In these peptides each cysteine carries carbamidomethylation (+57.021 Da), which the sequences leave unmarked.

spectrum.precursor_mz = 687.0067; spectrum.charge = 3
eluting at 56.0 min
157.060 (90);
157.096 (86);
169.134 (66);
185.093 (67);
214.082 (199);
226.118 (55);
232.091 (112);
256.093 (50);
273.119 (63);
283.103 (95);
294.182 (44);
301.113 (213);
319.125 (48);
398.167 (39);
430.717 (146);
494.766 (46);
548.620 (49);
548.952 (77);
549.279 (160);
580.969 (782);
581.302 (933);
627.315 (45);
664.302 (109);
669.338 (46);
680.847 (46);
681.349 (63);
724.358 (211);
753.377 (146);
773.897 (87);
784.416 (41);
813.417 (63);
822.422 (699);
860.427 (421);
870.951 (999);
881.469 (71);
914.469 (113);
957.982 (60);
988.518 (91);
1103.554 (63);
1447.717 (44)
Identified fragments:
| m/z | ion |
|---|---|
| 157.096 | int SP-28 |
| 185.093 | int SP |
| 214.082 | b3-18 |
| 232.091 | b3 |
| 294.182 | int PPV |
| 301.113 | b4-18 |
| 319.125 | b4 |
| 398.167 | b5-18 |
| 430.717 | y7^2 |
| 494.766 | y8^2 |
| 549.279 | y4 |
| 664.302 | y5 |
| 680.847 | y12^2 |
| 681.349 | y12^2 isotope |
| 724.358 | y13^2 |
| 773.897 | y14^2 |
| 813.417 | y15-18^2 |
| 822.422 | y15^2 |
| 860.427 | y7 |
| 870.951 | y16^2 |
| 914.469 | y17^2 |
| 957.982 | y18^2 |
| 988.518 | y8 |
| 1103.554 | y9 |
| 1447.717 | y13 |
Candidate sequences:
- SGSSPPVSGTVDKPVDLCTR	99%
Modified residues: only the fixed ones; Chemical formula: C85H143N25O32S; Precursor error: -3.3 ppm; Explained intensity: 62%; Backbone bonds with an ion: 12 of 19; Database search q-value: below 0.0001; Stretches of unproven order: S1-G2, G9-V11, P14-V15, L17-R20

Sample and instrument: This one is from Cricetulus griseus. Recorded for this sample: strain: CHO-K1 (monoclonal antibody producing); material: cells; medium: SFM-II; treatment: 37 °C (no shift). Proteolytic enzyme: trypsin. Acquired on Orbitrap Eclipse with HCD.